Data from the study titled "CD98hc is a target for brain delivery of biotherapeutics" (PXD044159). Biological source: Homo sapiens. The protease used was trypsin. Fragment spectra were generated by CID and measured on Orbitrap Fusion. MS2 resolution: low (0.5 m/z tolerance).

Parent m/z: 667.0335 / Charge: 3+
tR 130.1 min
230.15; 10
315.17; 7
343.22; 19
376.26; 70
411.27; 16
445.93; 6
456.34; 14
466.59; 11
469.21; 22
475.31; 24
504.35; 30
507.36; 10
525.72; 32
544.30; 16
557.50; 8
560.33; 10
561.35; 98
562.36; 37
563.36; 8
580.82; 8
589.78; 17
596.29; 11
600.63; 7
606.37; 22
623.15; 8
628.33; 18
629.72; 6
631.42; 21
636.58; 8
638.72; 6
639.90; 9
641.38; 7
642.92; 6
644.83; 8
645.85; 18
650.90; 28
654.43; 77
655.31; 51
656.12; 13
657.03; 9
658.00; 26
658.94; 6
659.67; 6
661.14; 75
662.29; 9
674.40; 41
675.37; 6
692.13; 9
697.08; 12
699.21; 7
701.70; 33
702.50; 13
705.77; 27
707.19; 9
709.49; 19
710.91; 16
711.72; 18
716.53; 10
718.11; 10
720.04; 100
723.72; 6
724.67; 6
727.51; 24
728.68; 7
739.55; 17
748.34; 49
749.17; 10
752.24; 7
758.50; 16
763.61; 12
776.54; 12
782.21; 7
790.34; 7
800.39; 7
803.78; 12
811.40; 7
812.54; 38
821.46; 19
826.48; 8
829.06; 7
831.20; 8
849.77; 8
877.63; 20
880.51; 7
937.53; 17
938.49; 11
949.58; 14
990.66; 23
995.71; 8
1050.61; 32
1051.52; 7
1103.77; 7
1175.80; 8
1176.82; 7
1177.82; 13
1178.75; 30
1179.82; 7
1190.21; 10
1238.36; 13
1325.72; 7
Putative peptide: (+229.16)-AFNFGNGLQM(+15.99)LGQK(+229.16), probability 99%
Modified residues: a TMT 6/10/11-plex tag on the N-terminus, oxidation on M10 and a TMT 6/10/11-plex tag on K14 | Formula: C84[13C]8H145N21[15N]2O24S | Intensity explained: 53% | Measured neutral mass: 1998.079 Da | Order taken from the database: A1-F2, N3-F4, G5-N6
Interpreted peaks: 376.26 = y1+ +K(+229.16); 504.35 = y2+ +Q; 561.35 = y3+ +G; 674.40 = y4+ +L; 821.46 = y5+ +M(+15.99); 411.27 = y5++; 949.58 = y6+ +Q; 475.31 = y6++; 560.33 = y8++ +GL; 645.85 = y10++ +GN; 776.54 = y12++ +NF; 709.49 = b4+; 880.51 = b6+ +GN; 937.53 = b7+ +G; 469.21 = b7++; 1050.61 = b8+ +L; 525.72 = b8++; 1178.75 = b9+ +Q; 589.78 = b9++; 1325.72 = b10+ +M(+15.99); 720.04 = b11++ +L; 748.34 = b12++ +G; 812.54 = b13++ +Q; 580.82 = b9-H2O++; 654.43 = b10-H2O++; 739.55 = b12-H2O++; 544.30 = b3-H2O+ or y3-NH3+; 661.14 = parent-H2O+++; 675.37 = y4+ isotope; 938.49 = b7+ isotope; 1051.52 = b8+ isotope; 1179.82 = b9+ isotope